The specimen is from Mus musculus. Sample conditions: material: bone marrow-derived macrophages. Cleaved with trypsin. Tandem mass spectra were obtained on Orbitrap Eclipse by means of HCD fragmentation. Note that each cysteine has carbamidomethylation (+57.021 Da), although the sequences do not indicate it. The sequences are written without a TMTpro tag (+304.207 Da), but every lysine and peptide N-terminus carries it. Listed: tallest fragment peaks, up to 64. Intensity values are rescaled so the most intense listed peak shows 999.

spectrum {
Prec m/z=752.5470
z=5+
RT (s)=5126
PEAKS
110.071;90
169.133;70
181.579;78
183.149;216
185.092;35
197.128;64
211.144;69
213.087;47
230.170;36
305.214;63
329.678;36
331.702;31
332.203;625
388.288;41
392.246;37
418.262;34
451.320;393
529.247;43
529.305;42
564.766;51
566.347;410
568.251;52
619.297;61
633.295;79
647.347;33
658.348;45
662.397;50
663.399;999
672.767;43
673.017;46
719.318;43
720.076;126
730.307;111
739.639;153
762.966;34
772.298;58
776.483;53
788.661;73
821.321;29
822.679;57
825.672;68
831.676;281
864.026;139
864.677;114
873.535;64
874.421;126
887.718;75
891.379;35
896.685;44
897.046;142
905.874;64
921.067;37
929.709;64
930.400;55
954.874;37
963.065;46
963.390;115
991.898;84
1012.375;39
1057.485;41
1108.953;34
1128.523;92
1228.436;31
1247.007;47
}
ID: SHETDGGS[+79.9663]AHGDEEDDGPHFEPVVPLPDK, strong
Mods: phosphorylation on S8
Formula: C146[13C]14H239N38[15N]4O60P
Calculated mass: 3757.7030 Da
Intensity explained: 68%
Bonds covered: 14 of 28
Protein: E3 SUMO-protein ligase RanBP2 (Ranbp2, Q9ERU9)
Annotated peaks: immonium H (110.071) | int PV-CO (169.133) | int PL-CO (183.149) | int PD-CO (185.092) | int PV (197.128) | int PL (211.144) | int PD (213.087) | cleaved tag (305.214) | b3^2 (329.678) | y3^2 (332.203) | b1 (392.246) | y1 (451.320) | b8-H3PO4^2 (529.247) | b2 (529.305) | b9-H3PO4^2 (564.766) | y2 (566.347) | b10-H3PO4^2 (633.295) | b3 (658.348) | y3 (663.399) | b12-H3PO4^2 (719.318) | b19^3 (772.298) | y4 (776.483) | b20^3 (821.321) | y5 (873.535) | b5 (874.421) | b22^3 (896.685) | b15-H3PO4^2 (905.874) | b23^3 (929.709) | b16-H3PO4^2 (963.390) | b17-H3PO4^2 (991.898) | b16^2 (1012.375) | b8-H3PO4 (1057.485) | b19-H3PO4^2 (1108.953) | b9-H3PO4 (1128.523) | b21-H3PO4^2 (1247.007)